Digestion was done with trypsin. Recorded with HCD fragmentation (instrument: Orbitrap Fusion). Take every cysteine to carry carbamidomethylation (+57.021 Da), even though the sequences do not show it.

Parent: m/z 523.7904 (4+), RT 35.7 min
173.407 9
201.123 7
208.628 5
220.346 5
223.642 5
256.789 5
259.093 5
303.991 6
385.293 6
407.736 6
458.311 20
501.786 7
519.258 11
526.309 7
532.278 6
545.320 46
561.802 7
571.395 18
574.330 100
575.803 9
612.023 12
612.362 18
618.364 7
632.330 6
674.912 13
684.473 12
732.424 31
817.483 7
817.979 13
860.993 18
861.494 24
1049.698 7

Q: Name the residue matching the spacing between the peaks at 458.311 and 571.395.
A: Spacing 113.084 -> leucine or isoleucine (L/I), residue mass 113.084.

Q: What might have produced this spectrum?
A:
#1 EEISGLDLERQ(deam)HLIGILR | 95%

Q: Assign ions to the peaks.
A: 574.330 = y15+++; 545.320 = y14+++; 732.424 = y12++; 861.494 = y15++ 13C; 458.311 = y4; 571.395 = y5; 612.362 = y16+++ 13C; 860.993 = y15++; 674.912 = y11++; 817.979 = y14++ 13C; 684.473 = y6; 612.023 = y16+++; 817.483 = y14++; 618.364 = y10++; 526.309 = y13+++; 201.123 = internal IS; 259.093 = b2

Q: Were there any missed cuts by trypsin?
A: missed=1; after R10.